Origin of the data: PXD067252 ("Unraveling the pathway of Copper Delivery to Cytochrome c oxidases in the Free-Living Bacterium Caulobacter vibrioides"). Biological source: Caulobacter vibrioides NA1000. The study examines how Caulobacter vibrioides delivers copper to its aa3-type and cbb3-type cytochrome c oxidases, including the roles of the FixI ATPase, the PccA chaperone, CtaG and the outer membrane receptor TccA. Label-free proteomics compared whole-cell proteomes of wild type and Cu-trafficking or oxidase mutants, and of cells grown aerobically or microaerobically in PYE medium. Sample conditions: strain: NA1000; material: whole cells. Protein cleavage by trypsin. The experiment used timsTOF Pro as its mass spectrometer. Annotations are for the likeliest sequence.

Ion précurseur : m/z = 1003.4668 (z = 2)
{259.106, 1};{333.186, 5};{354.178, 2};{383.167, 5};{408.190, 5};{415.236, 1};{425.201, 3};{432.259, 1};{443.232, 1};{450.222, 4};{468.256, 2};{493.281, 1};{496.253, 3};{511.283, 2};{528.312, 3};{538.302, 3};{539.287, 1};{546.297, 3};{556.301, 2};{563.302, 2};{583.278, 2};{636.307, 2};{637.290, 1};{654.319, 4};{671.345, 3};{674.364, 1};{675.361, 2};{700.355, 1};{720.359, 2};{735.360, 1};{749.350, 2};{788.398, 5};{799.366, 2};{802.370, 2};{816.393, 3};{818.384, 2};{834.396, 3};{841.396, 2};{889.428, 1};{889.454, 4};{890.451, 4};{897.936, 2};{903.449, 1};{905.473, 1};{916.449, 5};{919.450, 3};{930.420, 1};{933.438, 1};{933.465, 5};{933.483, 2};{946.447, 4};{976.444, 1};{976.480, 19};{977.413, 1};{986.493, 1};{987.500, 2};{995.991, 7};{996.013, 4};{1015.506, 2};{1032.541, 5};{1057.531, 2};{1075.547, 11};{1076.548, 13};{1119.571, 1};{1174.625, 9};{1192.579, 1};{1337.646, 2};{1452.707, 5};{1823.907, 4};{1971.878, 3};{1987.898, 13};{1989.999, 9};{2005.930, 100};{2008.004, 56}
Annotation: 450.222 is y4, 563.302 is y5, 700.355 is y6, 1192.579 is y10, 897.936 is y16²⁺, 946.447 is y17²⁺, 383.167 is b4, 496.253 is b5, 583.278 is b6, 654.319 is b7, 977.413 is b9, 930.420 is b17²⁺, 636.307 is b7-H2O, 637.290 is b7-NH3, 468.256 is a5, 2005.930 is parent
Leading candidate: NPNGLSAC(cam)YESLHIDTSK, highly likely
Modifications: carbamidomethylation on C8 | Molecular formula: C84H132N24O31S | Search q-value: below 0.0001 | Organism: Caulobacter vibrioides | Residues whose order the peaks leave open: N3-G4, E10-L12, D15-S17